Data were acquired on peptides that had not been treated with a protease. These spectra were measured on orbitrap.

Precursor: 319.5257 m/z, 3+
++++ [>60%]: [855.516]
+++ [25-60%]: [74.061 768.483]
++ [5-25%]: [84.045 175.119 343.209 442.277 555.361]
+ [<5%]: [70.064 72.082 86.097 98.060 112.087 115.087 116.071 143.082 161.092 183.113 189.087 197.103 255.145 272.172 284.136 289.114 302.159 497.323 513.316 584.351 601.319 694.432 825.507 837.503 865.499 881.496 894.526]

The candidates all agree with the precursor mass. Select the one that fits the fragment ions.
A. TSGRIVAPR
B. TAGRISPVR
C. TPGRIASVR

Option: A; peptide: TSGRIVAPR. Matched b and y ions: 8 for A, 2 for B and 2 for C.

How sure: 0.99
Peaks accounted for: {"70.06": "immonium P", "72.08": "immonium V", "74.06": "a1", "86.10": "immonium L/I", "112.09": "immonium R-17", "161.09": "a2", "175.12": "y1", "189.09": "b2", "255.15": "y2-17", "272.17": "y2", "343.21": "y3", "442.28": "y4", "555.36": "y5", "694.43": "y6-17", "768.48": "y7", "837.50": "y8-18", "855.52": "y8"}